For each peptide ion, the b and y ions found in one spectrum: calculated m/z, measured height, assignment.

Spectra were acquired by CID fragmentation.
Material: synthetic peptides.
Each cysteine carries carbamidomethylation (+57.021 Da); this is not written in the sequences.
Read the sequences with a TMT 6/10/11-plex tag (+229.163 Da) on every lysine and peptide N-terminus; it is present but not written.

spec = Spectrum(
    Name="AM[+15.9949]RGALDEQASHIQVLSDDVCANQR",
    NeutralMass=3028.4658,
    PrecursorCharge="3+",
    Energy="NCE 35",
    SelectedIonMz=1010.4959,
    ions=[(480.760, 20, "b7++"), (488.258, 5, "y4"), (644.829, 5, "b10++"), (648.288, 20, "y5"), (688.346, 10, "b11++"), (747.357, 70, "y6"), (756.875, 70, "b12++"), (813.417, 60, "b13++"), (827.902, 15, "y14++"), (845.486, 60, "b6"), (862.384, 55, "y7"), (871.418, 5, "y15++"), (877.446, 85, "b14++"), (906.937, 5, "y16++"), (926.980, 50, "b15++"), (960.513, 45, "b7"), (970.966, 10, "y17++"), (977.411, 65, "y8"), (983.523, 100, "b16++"), (1027.039, 15, "b17++"), (1035.487, 15, "y18++"), (1064.443, 70, "y9"), (1084.552, 55, "b18++"), (1089.556, 5, "b8"), (1142.065, 40, "b19++"), (1177.527, 80, "y10"), (1191.600, 20, "b20++"), (1213.572, 5, "y22++"), (1217.615, 5, "b9"), (1271.615, 10, "b21++"), (1276.595, 45, "y11"), (1288.652, 10, "b10"), (1364.155, 10, "b23++"), (1375.684, 10, "b11"), (1404.654, 65, "y12"), (1428.184, 10, "b24++"), (1517.738, 30, "y13")]
)

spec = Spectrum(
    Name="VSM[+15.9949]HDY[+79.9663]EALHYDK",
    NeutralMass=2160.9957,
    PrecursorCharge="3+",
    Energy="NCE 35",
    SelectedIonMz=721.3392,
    ions=[(329.239, 2, "b1"), (376.276, 14, "y1"), (396.216, 5, "y4++"), (416.271, 1, "b2"), (452.758, 2, "y5++"), (488.277, 3, "y6++"), (491.303, 8, "y2"), (563.306, 2, "b3"), (594.236, 5, "b7++"), (629.754, 13, "b8++"), (654.366, 19, "y3"), (674.313, 12, "y8++"), (686.296, 15, "b9++"), (700.365, 100, "b4"), (754.826, 5, "b10++"), (791.425, 9, "y4"), (800.356, 2, "y10++"), (815.392, 4, "b5"), (836.357, 4, "b11++"), (873.873, 1, "y11++"), (893.871, 4, "b12++"), (904.509, 3, "y5"), (917.389, 4, "y12++"), (975.546, 1, "y6"), (1187.464, 1, "b7"), (1258.501, 1, "b8"), (1371.585, 3, "b9")]
)

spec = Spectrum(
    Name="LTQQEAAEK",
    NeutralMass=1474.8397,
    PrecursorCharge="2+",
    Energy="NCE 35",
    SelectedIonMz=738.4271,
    ions=[(343.254, 40, "b1"), (376.276, 89, "y1"), (444.302, 26, "b2"), (452.750, 2, "y6++"), (505.318, 34, "y2"), (567.304, 2, "y8++"), (572.361, 33, "b3"), (576.355, 53, "y3"), (647.393, 100, "y4"), (700.419, 38, "b4"), (776.435, 46, "y5"), (829.462, 85, "b5"), (900.499, 44, "b6"), (904.494, 63, "y6"), (971.536, 40, "b7"), (1032.552, 28, "y7"), (1100.578, 84, "b8"), (1133.600, 94, "y8")]
)

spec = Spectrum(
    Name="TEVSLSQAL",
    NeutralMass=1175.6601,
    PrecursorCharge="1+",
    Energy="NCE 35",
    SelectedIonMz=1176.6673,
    ions=[(331.218, 4, "b1"), (460.260, 89, "b2"), (531.314, 17, "y5"), (559.329, 87, "b3"), (618.346, 11, "y6"), (646.361, 96, "b4"), (759.445, 100, "b5"), (846.477, 85, "b6"), (974.536, 96, "b7"), (1045.573, 96, "b8")]
)

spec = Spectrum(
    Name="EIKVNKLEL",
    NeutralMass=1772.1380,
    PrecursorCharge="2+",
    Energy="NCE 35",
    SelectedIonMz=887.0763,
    ions=[(359.213, 8, "b1"), (472.297, 7, "b2"), (521.837, 2, "b5++"), (651.431, 10, "y7++"), (700.466, 62, "b6++"), (707.974, 32, "y8++"), (731.486, 8, "y4"), (757.008, 48, "b7++"), (821.529, 100, "b8++"), (829.555, 26, "b3"), (845.529, 18, "y5"), (928.623, 13, "b4"), (944.598, 15, "y6"), (1042.666, 11, "b5"), (1301.856, 11, "y7"), (1414.940, 8, "y8")]
)

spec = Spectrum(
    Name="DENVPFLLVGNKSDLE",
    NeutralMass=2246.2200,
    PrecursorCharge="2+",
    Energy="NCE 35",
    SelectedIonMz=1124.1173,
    ions=[(345.197, 12, "b1"), (474.240, 7, "b2"), (588.283, 26, "b3"), (658.885, 22, "y10++"), (687.351, 36, "b4"), (732.419, 1, "y11++"), (784.404, 3, "b5"), (820.461, 5, "y5"), (830.480, 4, "y13++"), (887.501, 2, "y14++"), (893.019, 12, "b12++"), (931.472, 11, "b6"), (934.504, 8, "y6"), (936.535, 8, "b13++"), (952.022, 2, "y15++"), (991.526, 32, "y7"), (994.049, 100, "b14++"), (1044.556, 17, "b7"), (1050.591, 22, "b15++"), (1090.594, 19, "y8"), (1157.640, 15, "b8"), (1203.678, 16, "y9"), (1256.709, 16, "b9"), (1313.730, 3, "b10"), (1316.762, 9, "y10"), (1427.773, 3, "b11"), (1463.831, 3, "y11"), (1560.883, 55, "y12"), (1659.952, 3, "y13"), (1773.995, 3, "y14"), (1903.037, 10, "y15")]
)

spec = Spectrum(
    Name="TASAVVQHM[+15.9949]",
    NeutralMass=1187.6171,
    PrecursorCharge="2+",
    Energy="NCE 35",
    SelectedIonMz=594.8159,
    ions=[(303.112, 32, "y2"), (350.676, 5, "y6++"), (431.171, 5, "y3"), (489.287, 5, "b3"), (512.293, 51, "b8++"), (530.239, 10, "y4"), (560.324, 12, "b4"), (659.393, 44, "b5"), (758.461, 54, "b6"), (858.414, 7, "y8"), (886.520, 100, "b7"), (1023.578, 7, "b8")]
)

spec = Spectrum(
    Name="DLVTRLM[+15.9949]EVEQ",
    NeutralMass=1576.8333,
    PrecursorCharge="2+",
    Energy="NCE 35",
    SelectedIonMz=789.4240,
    ions=[(345.197, 25, "b1"), (557.350, 12, "b3"), (602.334, 25, "b8++"), (651.265, 25, "y5"), (658.397, 38, "b4"), (716.389, 100, "b10++"), (1233.651, 12, "y10")]
)

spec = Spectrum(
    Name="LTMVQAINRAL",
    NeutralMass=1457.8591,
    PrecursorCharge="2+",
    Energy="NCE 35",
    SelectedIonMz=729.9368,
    ions=[(343.254, 29, "b1"), (359.240, 4, "y3"), (442.769, 7, "y8++"), (444.302, 28, "b2"), (473.283, 12, "y4"), (558.813, 4, "y10++"), (575.342, 44, "b3"), (586.367, 17, "y5"), (628.871, 100, "b9++"), (657.404, 24, "y6"), (664.390, 48, "b10++"), (674.411, 49, "b4"), (785.463, 29, "y7"), (802.469, 47, "b5"), (873.507, 58, "b6"), (884.531, 38, "y8"), (986.591, 38, "b7"), (1015.572, 36, "y9"), (1100.634, 12, "b8"), (1116.619, 87, "y10")]
)

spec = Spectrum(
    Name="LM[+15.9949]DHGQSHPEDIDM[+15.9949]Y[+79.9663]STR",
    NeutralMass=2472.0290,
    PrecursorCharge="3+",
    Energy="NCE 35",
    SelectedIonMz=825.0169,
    ions=[(276.167, 1, "y2"), (343.254, 6, "b1"), (363.199, 2, "y3"), (371.691, 3, "b4++"), (377.135, 4, "y5++"), (400.202, 4, "b5++"), (464.231, 14, "b6++"), (490.290, 5, "b2"), (491.191, 2, "y7++"), (507.747, 8, "b7++"), (548.704, 5, "y8++"), (576.277, 35, "b8++"), (605.317, 73, "b3"), (606.228, 23, "y4"), (613.226, 3, "y9++"), (624.803, 3, "b9++"), (661.752, 45, "y10++"), (689.325, 37, "b10++"), (730.282, 7, "y11++"), (742.376, 23, "b4"), (746.838, 33, "b11++"), (753.264, 46, "y5"), (773.798, 17, "y12++"), (799.397, 28, "b5"), (803.380, 26, "b12++"), (837.827, 2, "y13++"), (860.894, 62, "b13++"), (866.338, 10, "y14++"), (868.291, 17, "y6"), (927.456, 25, "b6"), (934.867, 100, "y15++"), (981.375, 31, "y7"), (992.381, 2, "y16++"), (1014.488, 11, "b7"), (1055.926, 2, "b15++"), (1065.898, 2, "y17++"), (1096.402, 15, "y8"), (1099.442, 3, "b16++"), (1149.966, 3, "b17++"), (1151.547, 26, "b8"), (1225.444, 7, "y9"), (1322.497, 67, "y10"), (1459.556, 1, "y11"), (1546.588, 2, "y12")]
)

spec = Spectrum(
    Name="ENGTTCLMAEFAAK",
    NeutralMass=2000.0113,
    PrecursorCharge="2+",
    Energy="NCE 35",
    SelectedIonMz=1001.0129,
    ions=[(359.213, 18, "b1"), (376.276, 58, "y1"), (447.313, 67, "y2"), (473.256, 24, "b2"), (498.773, 2, "y7++"), (518.350, 42, "y3"), (530.277, 9, "b3"), (631.325, 30, "b4"), (665.418, 100, "y4"), (732.373, 26, "b5"), (794.461, 49, "y5"), (821.910, 1, "y13++"), (865.498, 92, "y6"), (892.403, 53, "b6"), (1005.487, 41, "b7"), (1109.623, 45, "y8"), (1136.528, 65, "b8"), (1207.565, 44, "b9"), (1269.653, 32, "y9"), (1336.607, 69, "b10"), (1370.701, 44, "y10"), (1471.749, 12, "y11"), (1483.676, 27, "b11"), (1528.770, 26, "y12"), (1554.713, 37, "b12"), (1625.750, 47, "b13"), (1642.813, 41, "y13")]
)